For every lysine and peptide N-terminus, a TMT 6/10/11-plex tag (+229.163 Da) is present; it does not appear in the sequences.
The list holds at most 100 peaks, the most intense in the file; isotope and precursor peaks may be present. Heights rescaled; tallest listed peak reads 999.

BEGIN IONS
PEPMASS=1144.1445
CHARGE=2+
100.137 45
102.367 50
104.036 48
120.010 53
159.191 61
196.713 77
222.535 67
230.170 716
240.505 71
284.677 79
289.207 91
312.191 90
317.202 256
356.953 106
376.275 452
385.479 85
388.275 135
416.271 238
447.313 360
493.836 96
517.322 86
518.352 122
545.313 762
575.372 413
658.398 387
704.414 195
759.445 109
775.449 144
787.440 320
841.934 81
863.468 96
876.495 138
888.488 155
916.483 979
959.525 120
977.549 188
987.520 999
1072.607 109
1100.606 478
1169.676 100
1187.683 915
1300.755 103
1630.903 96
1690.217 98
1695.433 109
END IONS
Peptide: SVELEEALPLTTAEGAAK
Match confidence: confident
Molecular formula: C95[13C]8H173N21[15N]2O34; Calculated mass: 2286.2724 Da; Share of listed intensity explained: 86%; Observed mass: 2286.274 Da
Ion assignments: y1+ (376.275), y2+ (447.313), y3+ (518.352), y4+ (575.372), y5+ (704.414), y6+ (775.449), y7+ (876.495), y8+ (977.549), y10+ (1187.683), b1+ (317.202), b2+ (416.271), b3+ (545.313), b4+ (658.398), b5+ (787.440), b6+ (916.483), b7+ (987.520), b8+ (1100.606), y10-H2O+ (1169.676), a1+ (289.207), a2+ (388.275), a3+ (517.322), a5+ (759.445), a6+ (888.488), a7+ (959.525), a8+ (1072.607), internal PLT (312.191), tag ion (230.170)

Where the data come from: Organism(s): Canis lupus familiaris. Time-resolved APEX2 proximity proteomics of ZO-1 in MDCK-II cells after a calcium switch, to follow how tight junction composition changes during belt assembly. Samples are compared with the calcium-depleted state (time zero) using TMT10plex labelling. The protease here was trypsin. The experiment used Orbitrap Fusion Lumos as its mass spectrometer.